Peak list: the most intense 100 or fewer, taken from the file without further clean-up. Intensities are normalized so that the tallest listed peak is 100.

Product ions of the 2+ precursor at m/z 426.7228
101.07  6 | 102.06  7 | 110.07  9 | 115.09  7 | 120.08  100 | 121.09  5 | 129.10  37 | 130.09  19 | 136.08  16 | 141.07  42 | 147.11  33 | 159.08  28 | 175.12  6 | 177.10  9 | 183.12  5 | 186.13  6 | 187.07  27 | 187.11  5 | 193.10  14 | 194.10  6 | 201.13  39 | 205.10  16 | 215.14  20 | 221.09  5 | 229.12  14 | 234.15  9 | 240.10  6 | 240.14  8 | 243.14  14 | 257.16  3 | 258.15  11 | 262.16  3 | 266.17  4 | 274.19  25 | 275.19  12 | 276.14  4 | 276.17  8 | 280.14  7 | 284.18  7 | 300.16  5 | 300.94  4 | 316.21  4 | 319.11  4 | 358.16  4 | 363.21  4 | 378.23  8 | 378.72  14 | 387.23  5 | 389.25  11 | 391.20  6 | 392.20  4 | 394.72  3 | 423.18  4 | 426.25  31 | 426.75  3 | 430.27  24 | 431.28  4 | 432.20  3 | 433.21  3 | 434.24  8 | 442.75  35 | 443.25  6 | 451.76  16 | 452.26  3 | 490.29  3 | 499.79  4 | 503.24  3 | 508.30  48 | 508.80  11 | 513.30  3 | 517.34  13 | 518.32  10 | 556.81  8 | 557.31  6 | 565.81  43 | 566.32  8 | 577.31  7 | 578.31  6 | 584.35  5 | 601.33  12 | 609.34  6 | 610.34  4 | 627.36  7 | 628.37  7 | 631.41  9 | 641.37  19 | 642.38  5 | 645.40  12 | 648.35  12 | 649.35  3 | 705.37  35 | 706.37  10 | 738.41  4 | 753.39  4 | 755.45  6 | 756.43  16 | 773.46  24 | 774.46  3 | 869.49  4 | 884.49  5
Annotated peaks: y1 +K = 147.11, y2 +S = 234.15, y4 +PV = 430.27, y5 +M(+15.99) = 577.31, y6 +A = 648.35, y7 +G = 705.37, b2 +FG = 205.10, b3 +A = 276.14, b4 +M(+15.99) = 423.18, y1-H2O = 129.10, y1-NH3 = 130.09, y6-CH4SO = 584.35, y7-CH4SO = 641.37, a2 = 177.10, parent-CH4SO 2+ = 394.72, immonium F = 120.08, immonium F 13C = 121.09, y4 13C = 431.28, y7-CH4SO 13C = 642.38, y6 13C = 649.35, y7 13C = 706.37
Sequence: FGAM(+15.99)PVSK, almost certain, 99%
Mods: oxidation on M4; Theoretical neutral mass: 851.4211 Da; Explained intensity: 30%; Backbone bonds with an ion: 6 of 7; Residues whose order the peaks leave open: P5-V6

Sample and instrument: Five meat-spoiling bacteria (Brochothrix thermosphacta and four lactic acid bacteria of the genera Carnobacterium and Leuconostoc) were grown in a meat simulation medium under constant aeration with air, 100% N2, 30% CO2/70% O2 or 30% CO2/70% N2. The study asks how oxygen and carbon dioxide reshape each species' proteome, using label-free quantitative proteomics of exponential-phase cells from triplicate cultures. Recorded for this sample: material: bacterial cells; medium: meat simulation medium; time: exponential growth phase. The protein sample was treated with trypsin for digestion. Spectra were recorded on Q Exactive HF-X using HCD fragmentation.